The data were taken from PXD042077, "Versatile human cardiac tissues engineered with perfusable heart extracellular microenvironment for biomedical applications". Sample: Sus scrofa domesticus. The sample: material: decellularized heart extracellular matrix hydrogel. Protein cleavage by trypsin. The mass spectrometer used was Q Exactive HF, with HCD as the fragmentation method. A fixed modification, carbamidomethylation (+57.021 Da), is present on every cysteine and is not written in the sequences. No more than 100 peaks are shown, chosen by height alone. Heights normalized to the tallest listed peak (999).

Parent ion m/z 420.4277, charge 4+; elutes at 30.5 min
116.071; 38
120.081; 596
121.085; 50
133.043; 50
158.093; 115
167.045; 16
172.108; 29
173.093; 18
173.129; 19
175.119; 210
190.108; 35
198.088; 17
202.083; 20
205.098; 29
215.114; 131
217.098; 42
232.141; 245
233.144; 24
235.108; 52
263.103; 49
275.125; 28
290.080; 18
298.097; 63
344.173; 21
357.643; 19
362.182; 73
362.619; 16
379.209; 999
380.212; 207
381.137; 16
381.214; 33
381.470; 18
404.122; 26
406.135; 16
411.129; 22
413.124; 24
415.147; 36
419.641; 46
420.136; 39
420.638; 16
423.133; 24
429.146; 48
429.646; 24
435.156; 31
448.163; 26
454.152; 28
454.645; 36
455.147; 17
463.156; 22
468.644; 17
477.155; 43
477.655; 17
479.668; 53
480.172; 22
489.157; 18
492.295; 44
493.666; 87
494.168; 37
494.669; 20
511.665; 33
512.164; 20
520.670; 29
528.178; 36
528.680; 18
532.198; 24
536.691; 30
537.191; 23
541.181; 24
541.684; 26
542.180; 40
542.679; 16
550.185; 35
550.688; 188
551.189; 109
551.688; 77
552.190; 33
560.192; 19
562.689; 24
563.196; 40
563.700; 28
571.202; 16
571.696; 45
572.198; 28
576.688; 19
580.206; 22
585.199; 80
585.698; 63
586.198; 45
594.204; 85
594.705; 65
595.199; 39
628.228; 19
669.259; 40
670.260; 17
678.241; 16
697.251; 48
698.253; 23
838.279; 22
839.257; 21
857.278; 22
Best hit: FDCHHCENSLFGR (very strong)
Formula: C70H99N23O22S2; Matched intensity: 78%; Cleavages seen: 11 of 12
Ion assignments: imm F (120.081) | imm F M+1 (121.085) | imm C(cam) (133.043) | y1-NH3 (158.093) | y1 (175.119) | y3²⁺ (190.108) | internal NS (202.083) | internal FG (205.098) | y2-NH3 (215.114) | y2 (232.141) | y2 M+1 (233.144) | a2 (235.108) | b2 (263.103) | internal HH (275.125) | internal CE (290.080) | internal CH (298.097) | y3-NH3 (362.182) | y3 (379.209) | y3 M+1 (380.212) | y3 M+2 (381.214) | internal CEN (404.122) | internal DCH (413.124) | b3 (423.133) | b6²⁺ (429.146) | b6²⁺ M+1 (429.646) | internal CHH (435.156) | y4 (492.295) | b7²⁺ (493.666) | b7²⁺ M+1 (494.168) | b7²⁺ M+2 (494.669) | a4 (532.198) | internal HCEN (541.181) | b8-H2O²⁺ (541.684) | b4-H2O (542.180) | internal DCHH (550.185) | b8²⁺ (550.688) | b8²⁺ M+1 (551.189) | b8²⁺ M+2 (551.688) | b8²⁺ M+3 (552.190) | b4 (560.192) | b9-H2O²⁺ (585.199) | b9-H2O²⁺ M+1 (585.698) | b9-H2O²⁺ M+2 (586.198) | b9²⁺ (594.204) | b9²⁺ M+1 (594.705) | a5 (669.259) | a5 M+1 (670.260) | b5 (697.251) | b5 M+1 (698.253) | b6 (857.278)